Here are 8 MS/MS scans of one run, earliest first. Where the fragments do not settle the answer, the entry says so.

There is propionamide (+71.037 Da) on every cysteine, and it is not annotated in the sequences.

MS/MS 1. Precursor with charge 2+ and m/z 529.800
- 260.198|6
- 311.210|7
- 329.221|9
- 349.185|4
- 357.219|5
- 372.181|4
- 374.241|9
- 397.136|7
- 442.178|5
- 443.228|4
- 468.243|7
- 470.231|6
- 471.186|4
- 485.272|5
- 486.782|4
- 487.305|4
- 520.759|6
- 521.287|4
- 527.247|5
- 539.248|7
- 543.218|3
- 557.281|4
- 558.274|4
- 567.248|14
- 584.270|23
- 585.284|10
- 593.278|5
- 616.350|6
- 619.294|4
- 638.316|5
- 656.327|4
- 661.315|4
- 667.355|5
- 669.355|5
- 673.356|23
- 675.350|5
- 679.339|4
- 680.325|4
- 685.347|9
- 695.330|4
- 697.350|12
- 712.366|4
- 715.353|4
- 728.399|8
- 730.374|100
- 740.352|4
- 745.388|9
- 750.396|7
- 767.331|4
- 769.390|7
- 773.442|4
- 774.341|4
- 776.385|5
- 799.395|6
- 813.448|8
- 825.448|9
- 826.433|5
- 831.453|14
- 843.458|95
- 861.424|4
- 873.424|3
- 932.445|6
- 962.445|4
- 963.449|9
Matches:
  SKIGSTE[Dehydrated]NLK [low]
  SKIGST[Dehydrated]ENLK [very low]
  SKIGS[Dehydrated]TENLK [very low]
The fragments leave the site open.
From protein: Microtubule-associated protein tau (MAPT, P10636) | Neutral mass: 1057.585 Da
Fragment matches (first sequence):
- 260.198|6 "y2"
- 311.210|7 "b3-H2O"
- 329.221|9 "b3"
- 349.185|4 "unassigned"
- 357.219|5 "y3-NH3"
- 372.181|4 "unassigned"
- 374.241|9 "y3"
- 397.136|7 "unassigned"
- 442.178|5 "unassigned"
- 443.228|4 "unassigned"
- 468.243|7 "y4-NH3"
- 470.231|6 "unassigned"
- 471.186|4 "unassigned"
- 485.272|5 "y4"
- 486.782|4 "unassigned"
- 487.305|4 "unassigned"
- 520.759|6 "unassigned"
- 521.287|4 "p-NH3²⁺"
- 527.247|5 "unassigned"
- 539.248|7 "unassigned"
- 543.218|3 "unassigned"
- 557.281|4 "unassigned"
- 558.274|4 "unassigned"
- 567.248|14 "unassigned"
- 584.270|23 "unassigned"
- 585.284|10 "unassigned"
- 593.278|5 "unassigned"
- 616.350|6 "unassigned"
- 619.294|4 "unassigned"
- 638.316|5 "unassigned"
- 656.327|4 "y6-NH3"
- 661.315|4 "unassigned"
- 667.355|5 "unassigned"
- 669.355|5 "unassigned"
- 673.356|23 "y6"
- 675.350|5 "unassigned"
- 679.339|4 "unassigned"
- 680.325|4 "unassigned"
- 685.347|9 "b7"
- 695.330|4 "unassigned"
- 697.350|12 "unassigned"
- 712.366|4 "y7-H2O"
- 715.353|4 "unassigned"
- 728.399|8 "unassigned"
- 730.374|100 "y7"
- 740.352|4 "unassigned"
- 745.388|9 "unassigned"
- 750.396|7 "unassigned"
- 767.331|4 "unassigned"
- 769.390|7 "unassigned"
- 773.442|4 "unassigned"
- 774.341|4 "unassigned"
- 776.385|5 "unassigned"
- 799.395|6 "b8"
- 813.448|8 "unassigned"
- 825.448|9 "y8-H2O"
- 826.433|5 "y8-NH3"
- 831.453|14 "unassigned"
- 843.458|95 "y8"
- 861.424|4 "unassigned"
- 873.424|3 "unassigned"
- 932.445|6 "unassigned"
- 962.445|4 "unassigned"
- 963.449|9 "unassigned"

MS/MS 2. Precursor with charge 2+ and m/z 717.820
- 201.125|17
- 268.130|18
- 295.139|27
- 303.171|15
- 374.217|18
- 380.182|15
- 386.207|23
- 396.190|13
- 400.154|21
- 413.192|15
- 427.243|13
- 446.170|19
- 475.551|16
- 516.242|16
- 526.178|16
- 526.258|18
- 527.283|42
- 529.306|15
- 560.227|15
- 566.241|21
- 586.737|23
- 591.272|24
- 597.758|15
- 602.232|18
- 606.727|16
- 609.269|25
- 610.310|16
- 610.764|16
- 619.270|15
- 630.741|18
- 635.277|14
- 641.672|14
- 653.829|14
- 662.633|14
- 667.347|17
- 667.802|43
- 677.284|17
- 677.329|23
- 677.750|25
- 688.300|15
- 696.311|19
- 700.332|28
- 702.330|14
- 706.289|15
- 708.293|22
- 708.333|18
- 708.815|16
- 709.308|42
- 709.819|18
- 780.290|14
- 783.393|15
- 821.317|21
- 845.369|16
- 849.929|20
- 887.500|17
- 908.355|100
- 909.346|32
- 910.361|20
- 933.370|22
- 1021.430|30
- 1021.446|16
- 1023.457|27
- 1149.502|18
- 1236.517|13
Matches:
  TPSQLSDN[Deamidated]NCRQ [high]
  TPSQLSDNNCRQ[Deamidated] [very low]
The fragments leave the site open.
From protein: Vacuolar protein sorting-associated protein 26B (VPS26B, Q4G0F5) | Neutral mass: 1433.625 Da
Fragment matches (first sequence):
- 201.125|17 "unassigned"
- 268.130|18 "b3-H2O"
- 295.139|27 "unassigned"
- 303.171|15 "unassigned"
- 374.217|18 "unassigned"
- 380.182|15 "unassigned"
- 386.207|23 "unassigned"
- 396.190|13 "b4-H2O"
- 400.154|21 "unassigned"
- 413.192|15 "unassigned"
- 427.243|13 "unassigned"
- 446.170|19 "y7-NH3²⁺"
- 475.551|16 "unassigned"
- 516.242|16 "unassigned"
- 526.178|16 "unassigned"
- 526.258|18 "unassigned"
- 527.283|42 "b5"
- 529.306|15 "unassigned"
- 560.227|15 "int(N[Deamidated]NCR)"
- 566.241|21 "y9-H2O²⁺"
- 586.737|23 "unassigned"
- 591.272|24 "y4"
- 597.758|15 "unassigned"
- 602.232|18 "unassigned"
- 606.727|16 "unassigned"
- 609.269|25 "unassigned"
- 610.310|16 "unassigned"
- 610.764|16 "unassigned"
- 619.270|15 "unassigned"
- 630.741|18 "unassigned"
- 635.277|14 "unassigned"
- 641.672|14 "unassigned"
- 653.829|14 "unassigned"
- 662.633|14 "unassigned"
- 667.347|17 "unassigned"
- 667.802|43 "unassigned"
- 677.284|17 "unassigned"
- 677.329|23 "unassigned"
- 677.750|25 "unassigned"
- 688.300|15 "unassigned"
- 696.311|19 "unassigned"
- 700.332|28 "unassigned"
- 702.330|14 "unassigned"
- 706.289|15 "y5"
- 708.293|22 "unassigned"
- 708.333|18 "unassigned"
- 708.815|16 "p-H2O²⁺"
- 709.308|42 "p-NH3²⁺"
- 709.819|18 "unassigned"
- 780.290|14 "unassigned"
- 783.393|15 "unassigned"
- 821.317|21 "y6"
- 845.369|16 "unassigned"
- 849.929|20 "unassigned"
- 887.500|17 "unassigned"
- 908.355|100 "y7"
- 909.346|32 "unassigned"
- 910.361|20 "unassigned"
- 933.370|22 "unassigned"
- 1021.430|30 "y8"
- 1021.446|16 "unassigned"
- 1023.457|27 "unassigned"
- 1149.502|18 "y9"
- 1236.517|13 "y10"

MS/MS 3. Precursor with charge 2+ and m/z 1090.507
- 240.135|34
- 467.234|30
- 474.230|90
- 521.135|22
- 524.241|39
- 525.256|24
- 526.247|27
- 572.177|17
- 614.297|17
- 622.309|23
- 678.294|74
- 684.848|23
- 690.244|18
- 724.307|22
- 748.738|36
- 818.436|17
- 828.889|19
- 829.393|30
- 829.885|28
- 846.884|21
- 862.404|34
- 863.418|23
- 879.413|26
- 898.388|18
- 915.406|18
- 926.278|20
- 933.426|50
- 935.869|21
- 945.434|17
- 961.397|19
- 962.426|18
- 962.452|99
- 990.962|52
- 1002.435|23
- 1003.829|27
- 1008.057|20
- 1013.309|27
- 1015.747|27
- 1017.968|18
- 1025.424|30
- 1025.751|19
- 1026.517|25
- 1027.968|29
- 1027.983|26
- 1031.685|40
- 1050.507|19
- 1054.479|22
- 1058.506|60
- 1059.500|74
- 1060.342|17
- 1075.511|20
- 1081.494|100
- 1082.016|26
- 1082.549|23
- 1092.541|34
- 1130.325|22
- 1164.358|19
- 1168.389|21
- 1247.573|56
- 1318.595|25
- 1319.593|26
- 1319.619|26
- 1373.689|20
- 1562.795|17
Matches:
  GAAGPP[Oxidation]GPP[Oxidation]GAAGTP[Oxidation]GLQGM[Oxidation]P[Oxidation]GER [very low]
Neutral mass: 2178.999 Da
Fragment matches:
- 240.135|34 "unassigned"
- 467.234|30 "b6"
- 474.230|90 "y4"
- 521.135|22 "unassigned"
- 524.241|39 "b7"
- 525.256|24 "unassigned"
- 526.247|27 "unassigned"
- 572.177|17 "unassigned"
- 614.297|17 "unassigned"
- 622.309|23 "unassigned"
- 678.294|74 "y6"
- 684.848|23 "unassigned"
- 690.244|18 "unassigned"
- 724.307|22 "unassigned"
- 748.738|36 "unassigned"
- 818.436|17 "unassigned"
- 828.889|19 "y17²⁺"
- 829.393|30 "y17²⁺ M+1"
- 829.885|28 "unassigned"
- 846.884|21 "unassigned"
- 862.404|34 "b11"
- 863.418|23 "unassigned"
- 879.413|26 "unassigned"
- 898.388|18 "unassigned"
- 915.406|18 "unassigned"
- 926.278|20 "unassigned"
- 933.426|50 "b12"
- 935.869|21 "unassigned"
- 945.434|17 "unassigned"
- 961.397|19 "unassigned"
- 962.426|18 "unassigned"
- 962.452|99 "y20²⁺"
- 990.962|52 "y21²⁺"
- 1002.435|23 "unassigned"
- 1003.829|27 "unassigned"
- 1008.057|20 "unassigned"
- 1013.309|27 "unassigned"
- 1015.747|27 "unassigned"
- 1017.968|18 "y22-NH3²⁺"
- 1025.424|30 "unassigned"
- 1025.751|19 "unassigned"
- 1026.517|25 "unassigned"
- 1027.968|29 "unassigned"
- 1027.983|26 "unassigned"
- 1031.685|40 "unassigned"
- 1050.507|19 "unassigned"
- 1054.479|22 "unassigned"
- 1058.506|60 "p-CH4SO²⁺"
- 1059.500|74 "unassigned"
- 1060.342|17 "unassigned"
- 1075.511|20 "unassigned"
- 1081.494|100 "p-H2O²⁺"
- 1082.016|26 "unassigned"
- 1082.549|23 "unassigned"
- 1092.541|34 "unassigned"
- 1130.325|22 "unassigned"
- 1164.358|19 "unassigned"
- 1168.389|21 "unassigned"
- 1247.573|56 "y12"
- 1318.595|25 "y13"
- 1319.593|26 "y13 M+1"
- 1319.619|26 "unassigned"
- 1373.689|20 "unassigned"
- 1562.795|17 "unassigned"

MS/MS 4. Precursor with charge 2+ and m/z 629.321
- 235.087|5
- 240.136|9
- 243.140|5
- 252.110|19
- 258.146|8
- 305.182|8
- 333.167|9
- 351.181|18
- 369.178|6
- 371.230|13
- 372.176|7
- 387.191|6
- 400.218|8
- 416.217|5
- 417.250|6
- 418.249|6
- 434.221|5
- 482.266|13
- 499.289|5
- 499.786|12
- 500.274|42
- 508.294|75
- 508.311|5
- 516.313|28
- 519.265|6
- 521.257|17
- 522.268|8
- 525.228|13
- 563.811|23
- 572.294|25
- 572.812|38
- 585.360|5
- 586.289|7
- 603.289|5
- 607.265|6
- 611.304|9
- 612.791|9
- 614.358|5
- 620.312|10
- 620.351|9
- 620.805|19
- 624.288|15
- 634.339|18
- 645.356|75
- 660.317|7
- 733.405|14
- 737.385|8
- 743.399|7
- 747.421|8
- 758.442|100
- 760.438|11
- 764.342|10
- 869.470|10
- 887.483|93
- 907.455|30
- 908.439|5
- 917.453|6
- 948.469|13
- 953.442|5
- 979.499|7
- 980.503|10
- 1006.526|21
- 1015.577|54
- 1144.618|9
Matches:
  NHVCVISETGK [very high]
From protein: Hypoxanthine-guanine phosphoribosyltransferase (HPRT1, P00492) | Neutral mass: 1256.627 Da | Peptide ends: one end was not made by the enzyme
Fragment matches:
- 235.087|5 "b2-NH3"
- 240.136|9 "unassigned"
- 243.140|5 "unassigned"
- 252.110|19 "b2"
- 258.146|8 "unassigned"
- 305.182|8 "y3"
- 333.167|9 "b3-H2O"
- 351.181|18 "b3"
- 369.178|6 "unassigned"
- 371.230|13 "unassigned"
- 372.176|7 "unassigned"
- 387.191|6 "unassigned"
- 400.218|8 "unassigned"
- 416.217|5 "y4-H2O"
- 417.250|6 "unassigned"
- 418.249|6 "unassigned"
- 434.221|5 "y4"
- 482.266|13 "unassigned"
- 499.289|5 "unassigned"
- 499.786|12 "unassigned"
- 500.274|42 "unassigned"
- 508.294|75 "unassigned"
- 508.311|5 "unassigned"
- 516.313|28 "unassigned"
- 519.265|6 "unassigned"
- 521.257|17 "y5"
- 522.268|8 "unassigned"
- 525.228|13 "b4"
- 563.811|23 "unassigned"
- 572.294|25 "y10²⁺"
- 572.812|38 "unassigned"
- 585.360|5 "unassigned"
- 586.289|7 "unassigned"
- 603.289|5 "unassigned"
- 607.265|6 "b5-NH3"
- 611.304|9 "unassigned"
- 612.791|9 "unassigned"
- 614.358|5 "unassigned"
- 620.312|10 "p-H2O²⁺"
- 620.351|9 "unassigned"
- 620.805|19 "p-NH3²⁺"
- 624.288|15 "b5"
- 634.339|18 "y6"
- 645.356|75 "unassigned"
- 660.317|7 "unassigned"
- 733.405|14 "y7"
- 737.385|8 "b6"
- 743.399|7 "unassigned"
- 747.421|8 "unassigned"
- 758.442|100 "unassigned"
- 760.438|11 "unassigned"
- 764.342|10 "unassigned"
- 869.470|10 "unassigned"
- 887.483|93 "unassigned"
- 907.455|30 "y8"
- 908.439|5 "unassigned"
- 917.453|6 "unassigned"
- 948.469|13 "unassigned"
- 953.442|5 "b8"
- 979.499|7 "unassigned"
- 980.503|10 "unassigned"
- 1006.526|21 "y9"
- 1015.577|54 "unassigned"
- 1144.618|9 "unassigned"

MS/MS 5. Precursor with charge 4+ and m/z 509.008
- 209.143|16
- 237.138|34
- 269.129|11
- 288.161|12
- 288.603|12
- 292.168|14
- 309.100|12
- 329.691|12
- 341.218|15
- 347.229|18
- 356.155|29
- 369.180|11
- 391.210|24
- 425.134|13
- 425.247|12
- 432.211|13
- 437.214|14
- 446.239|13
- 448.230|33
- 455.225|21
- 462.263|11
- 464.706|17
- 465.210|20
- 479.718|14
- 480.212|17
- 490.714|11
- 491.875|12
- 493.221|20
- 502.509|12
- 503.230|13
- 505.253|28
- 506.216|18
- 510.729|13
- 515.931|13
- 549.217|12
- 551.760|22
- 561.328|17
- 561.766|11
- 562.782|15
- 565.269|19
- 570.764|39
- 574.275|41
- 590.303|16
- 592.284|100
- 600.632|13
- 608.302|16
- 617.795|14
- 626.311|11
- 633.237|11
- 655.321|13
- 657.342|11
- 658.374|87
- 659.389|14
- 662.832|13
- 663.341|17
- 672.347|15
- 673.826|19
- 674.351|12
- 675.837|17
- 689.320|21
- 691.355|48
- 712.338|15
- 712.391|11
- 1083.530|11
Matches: no reliable match
Neutral mass: 2032.003 Da

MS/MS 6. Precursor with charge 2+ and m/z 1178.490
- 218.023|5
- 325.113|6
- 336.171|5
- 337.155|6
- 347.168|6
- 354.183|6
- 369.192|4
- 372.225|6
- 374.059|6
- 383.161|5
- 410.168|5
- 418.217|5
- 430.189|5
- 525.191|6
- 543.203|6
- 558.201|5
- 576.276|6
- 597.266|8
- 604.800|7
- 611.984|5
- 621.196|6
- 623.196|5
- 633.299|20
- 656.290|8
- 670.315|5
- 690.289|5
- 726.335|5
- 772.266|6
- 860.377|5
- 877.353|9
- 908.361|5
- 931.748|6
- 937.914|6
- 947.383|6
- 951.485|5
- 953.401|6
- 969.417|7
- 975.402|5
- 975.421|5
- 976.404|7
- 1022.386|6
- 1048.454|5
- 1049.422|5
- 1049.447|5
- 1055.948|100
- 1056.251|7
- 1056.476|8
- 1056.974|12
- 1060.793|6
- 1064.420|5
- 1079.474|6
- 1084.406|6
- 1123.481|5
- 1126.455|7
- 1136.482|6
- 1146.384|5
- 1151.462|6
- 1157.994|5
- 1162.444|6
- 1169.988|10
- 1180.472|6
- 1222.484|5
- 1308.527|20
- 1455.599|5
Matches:
  NMPGDSADLFGDGTTEDGSAAN[Deamidated]GR [moderate]
Neutral mass: 2354.965 Da
Fragment matches:
- 218.023|5 "unassigned"
- 325.113|6 "unassigned"
- 336.171|5 "unassigned"
- 337.155|6 "unassigned"
- 347.168|6 "y3"
- 354.183|6 "unassigned"
- 369.192|4 "unassigned"
- 372.225|6 "unassigned"
- 374.059|6 "unassigned"
- 383.161|5 "unassigned"
- 410.168|5 "unassigned"
- 418.217|5 "unassigned"
- 430.189|5 "unassigned"
- 525.191|6 "unassigned"
- 543.203|6 "int(PGDSAD)"
- 558.201|5 "unassigned"
- 576.276|6 "y6"
- 597.266|8 "unassigned"
- 604.800|7 "unassigned"
- 611.984|5 "unassigned"
- 621.196|6 "unassigned"
- 623.196|5 "unassigned"
- 633.299|20 "y7"
- 656.290|8 "unassigned"
- 670.315|5 "unassigned"
- 690.289|5 "unassigned"
- 726.335|5 "unassigned"
- 772.266|6 "unassigned"
- 860.377|5 "unassigned"
- 877.353|9 "y9"
- 908.361|5 "unassigned"
- 931.748|6 "unassigned"
- 937.914|6 "unassigned"
- 947.383|6 "unassigned"
- 951.485|5 "unassigned"
- 953.401|6 "unassigned"
- 969.417|7 "unassigned"
- 975.402|5 "unassigned"
- 975.421|5 "unassigned"
- 976.404|7 "unassigned"
- 1022.386|6 "unassigned"
- 1048.454|5 "b10"
- 1049.422|5 "unassigned"
- 1049.447|5 "unassigned"
- 1055.948|100 "y22²⁺"
- 1056.251|7 "unassigned"
- 1056.476|8 "unassigned"
- 1056.974|12 "unassigned"
- 1060.793|6 "unassigned"
- 1064.420|5 "unassigned"
- 1079.474|6 "y11"
- 1084.406|6 "unassigned"
- 1123.481|5 "unassigned"
- 1126.455|7 "unassigned"
- 1136.482|6 "y12"
- 1146.384|5 "unassigned"
- 1151.462|6 "unassigned"
- 1157.994|5 "unassigned"
- 1162.444|6 "unassigned"
- 1169.988|10 "p-NH3²⁺"
- 1180.472|6 "unassigned"
- 1222.484|5 "unassigned"
- 1308.527|20 "y14"
- 1455.599|5 "y15"

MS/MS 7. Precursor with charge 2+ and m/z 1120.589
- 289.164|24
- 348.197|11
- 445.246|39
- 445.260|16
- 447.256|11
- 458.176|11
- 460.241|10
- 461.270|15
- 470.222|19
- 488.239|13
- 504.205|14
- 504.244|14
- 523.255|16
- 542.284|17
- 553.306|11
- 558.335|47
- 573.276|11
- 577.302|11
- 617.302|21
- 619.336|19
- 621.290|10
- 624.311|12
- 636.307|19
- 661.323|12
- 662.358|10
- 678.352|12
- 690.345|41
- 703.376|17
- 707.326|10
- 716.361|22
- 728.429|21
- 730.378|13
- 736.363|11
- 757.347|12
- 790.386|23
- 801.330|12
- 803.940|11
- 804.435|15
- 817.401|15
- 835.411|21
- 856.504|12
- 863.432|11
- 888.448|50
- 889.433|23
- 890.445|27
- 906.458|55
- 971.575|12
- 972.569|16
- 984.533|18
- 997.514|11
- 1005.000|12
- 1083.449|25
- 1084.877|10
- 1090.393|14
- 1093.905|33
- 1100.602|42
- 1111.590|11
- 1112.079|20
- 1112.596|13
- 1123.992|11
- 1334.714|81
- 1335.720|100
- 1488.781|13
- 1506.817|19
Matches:
  SGETIFVTAPHEATAGIIGVNR [very high]
From protein: Clathrin heavy chain 1 (CLTC, Q00610) | Neutral mass: 2239.163 Da | Peptide ends: one end was not made by the enzyme
Fragment matches:
- 289.164|24 "y2"
- 348.197|11 "unassigned"
- 445.246|39 "y4"
- 445.260|16 "unassigned"
- 447.256|11 "unassigned"
- 458.176|11 "unassigned"
- 460.241|10 "a5"
- 461.270|15 "unassigned"
- 470.222|19 "b5-H2O"
- 488.239|13 "b5"
- 504.205|14 "unassigned"
- 504.244|14 "unassigned"
- 523.255|16 "unassigned"
- 542.284|17 "y11-NH3²⁺"
- 553.306|11 "unassigned"
- 558.335|47 "y5"
- 573.276|11 "unassigned"
- 577.302|11 "unassigned"
- 617.302|21 "b6-H2O"
- 619.336|19 "y12²⁺"
- 621.290|10 "unassigned"
- 624.311|12 "unassigned"
- 636.307|19 "unassigned"
- 661.323|12 "unassigned"
- 662.358|10 "unassigned"
- 678.352|12 "unassigned"
- 690.345|41 "unassigned"
- 703.376|17 "y14²⁺"
- 707.326|10 "unassigned"
- 716.361|22 "b7-H2O"
- 728.429|21 "y7"
- 730.378|13 "unassigned"
- 736.363|11 "unassigned"
- 757.347|12 "unassigned"
- 790.386|23 "unassigned"
- 801.330|12 "unassigned"
- 803.940|11 "unassigned"
- 804.435|15 "unassigned"
- 817.401|15 "b8-H2O"
- 835.411|21 "b8"
- 856.504|12 "unassigned"
- 863.432|11 "unassigned"
- 888.448|50 "b9-H2O"
- 889.433|23 "unassigned"
- 890.445|27 "unassigned"
- 906.458|55 "b9"
- 971.575|12 "y10"
- 972.569|16 "unassigned"
- 984.533|18 "unassigned"
- 997.514|11 "unassigned"
- 1005.000|12 "unassigned"
- 1083.449|25 "unassigned"
- 1084.877|10 "unassigned"
- 1090.393|14 "unassigned"
- 1093.905|33 "unassigned"
- 1100.602|42 "y11"
- 1111.590|11 "p-H2O²⁺"
- 1112.079|20 "p-NH3²⁺"
- 1112.596|13 "unassigned"
- 1123.992|11 "unassigned"
- 1334.714|81 "y13"
- 1335.720|100 "y13 M+1"
- 1488.781|13 "y15-H2O"
- 1506.817|19 "y15"

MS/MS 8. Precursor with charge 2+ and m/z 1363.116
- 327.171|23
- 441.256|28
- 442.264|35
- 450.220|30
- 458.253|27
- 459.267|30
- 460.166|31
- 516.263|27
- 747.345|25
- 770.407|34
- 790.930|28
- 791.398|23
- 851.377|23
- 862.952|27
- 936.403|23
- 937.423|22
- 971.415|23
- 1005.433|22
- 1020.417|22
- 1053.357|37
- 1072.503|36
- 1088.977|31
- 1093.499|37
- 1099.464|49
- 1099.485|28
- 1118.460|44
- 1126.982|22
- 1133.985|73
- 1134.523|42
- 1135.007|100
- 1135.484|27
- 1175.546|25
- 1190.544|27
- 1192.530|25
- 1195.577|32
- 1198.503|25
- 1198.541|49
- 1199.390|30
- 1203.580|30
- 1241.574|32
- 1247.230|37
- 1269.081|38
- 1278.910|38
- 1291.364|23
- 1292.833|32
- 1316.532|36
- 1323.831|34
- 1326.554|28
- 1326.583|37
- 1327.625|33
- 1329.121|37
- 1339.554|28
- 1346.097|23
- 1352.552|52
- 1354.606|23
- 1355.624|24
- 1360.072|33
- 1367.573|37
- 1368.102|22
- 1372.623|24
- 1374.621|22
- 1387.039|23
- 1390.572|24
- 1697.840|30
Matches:
  STGVLPTNPEESWQVYSSAQDSEGR isolated at M+1 [moderate]
Neutral mass: 2724.217 Da (M+1 peak)
Fragment matches:
- 327.171|23 "b4-H2O"
- 441.256|28 "unassigned"
- 442.264|35 "unassigned"
- 450.220|30 "unassigned"
- 458.253|27 "b5"
- 459.267|30 "unassigned"
- 460.166|31 "unassigned"
- 516.263|27 "unassigned"
- 747.345|25 "unassigned"
- 770.407|34 "b8"
- 790.930|28 "unassigned"
- 791.398|23 "unassigned"
- 851.377|23 "unassigned"
- 862.952|27 "unassigned"
- 936.403|23 "y9"
- 937.423|22 "unassigned"
- 971.415|23 "unassigned"
- 1005.433|22 "unassigned"
- 1020.417|22 "unassigned"
- 1053.357|37 "unassigned"
- 1072.503|36 "unassigned"
- 1088.977|31 "unassigned"
- 1093.499|37 "unassigned"
- 1099.464|49 "y10"
- 1099.485|28 "unassigned"
- 1118.460|44 "unassigned"
- 1126.982|22 "unassigned"
- 1133.985|73 "y20²⁺"
- 1134.523|42 "unassigned"
- 1135.007|100 "unassigned"
- 1135.484|27 "unassigned"
- 1175.546|25 "unassigned"
- 1190.544|27 "y21²⁺"
- 1192.530|25 "unassigned"
- 1195.577|32 "unassigned"
- 1198.503|25 "unassigned"
- 1198.541|49 "y11"
- 1199.390|30 "unassigned"
- 1203.580|30 "unassigned"
- 1241.574|32 "unassigned"
- 1247.230|37 "unassigned"
- 1269.081|38 "unassigned"
- 1278.910|38 "unassigned"
- 1291.364|23 "unassigned"
- 1292.833|32 "unassigned"
- 1316.532|36 "unassigned"
- 1323.831|34 "unassigned"
- 1326.554|28 "unassigned"
- 1326.583|37 "y12"
- 1327.625|33 "unassigned"
- 1329.121|37 "unassigned"
- 1339.554|28 "unassigned"
- 1346.097|23 "unassigned"
- 1352.552|52 "unassigned"
- 1354.606|23 "unassigned"
- 1355.624|24 "unassigned"
- 1360.072|33 "unassigned"
- 1367.573|37 "unassigned"
- 1368.102|22 "unassigned"
- 1372.623|24 "unassigned"
- 1374.621|22 "unassigned"
- 1387.039|23 "unassigned"
- 1390.572|24 "unassigned"
- 1697.840|30 "unassigned"

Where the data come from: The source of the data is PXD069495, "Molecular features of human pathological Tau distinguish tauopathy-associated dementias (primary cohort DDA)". Sample species: Homo sapiens. Sample conditions: material: cerebral cortex; clinical group: Alzheimer disease; extract: sarkosyl-insoluble fraction. The peptides result from digestion with trypsin. Measurements were performed with timsTOF Pro as the instrument.